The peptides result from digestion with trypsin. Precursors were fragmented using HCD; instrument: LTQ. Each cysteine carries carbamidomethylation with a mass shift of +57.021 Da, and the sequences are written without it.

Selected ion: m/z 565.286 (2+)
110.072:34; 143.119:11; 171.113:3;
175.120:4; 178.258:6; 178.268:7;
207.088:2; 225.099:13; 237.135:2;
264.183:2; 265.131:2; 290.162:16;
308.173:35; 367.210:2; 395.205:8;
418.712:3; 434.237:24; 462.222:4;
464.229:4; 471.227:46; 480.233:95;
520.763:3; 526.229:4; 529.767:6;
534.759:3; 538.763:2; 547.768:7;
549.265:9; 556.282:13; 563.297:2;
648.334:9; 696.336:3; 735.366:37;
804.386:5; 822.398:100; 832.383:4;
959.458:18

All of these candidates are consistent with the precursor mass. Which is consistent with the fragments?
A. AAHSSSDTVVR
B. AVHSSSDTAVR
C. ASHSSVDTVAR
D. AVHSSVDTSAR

Answer: D

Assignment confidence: 99%
Annotated peaks: immonium H at 110.072 | a2 at 143.119 | b2 at 171.113 | y1 at 175.120 | internal HS-H2O at 207.088 | internal HS at 225.099 | internal VH at 237.135 | b3-H2O at 290.162 | b3 at 308.173 | a4 at 367.210 | b4 at 395.205 | y4 at 434.237 | b5-H2O at 464.229 | y9-H2O^2 at 471.227 | y9^2 at 480.233 | y10-H2O^2 at 520.763 | y10^2 at 529.767 | y5 at 549.265 | prec-H2O^2 at 556.282 | b6-H2O at 563.297 | y6 at 648.334 | b7 at 696.336 | y7 at 735.366 | y8-H2O at 804.386 | y8 at 822.398 | y9 at 959.458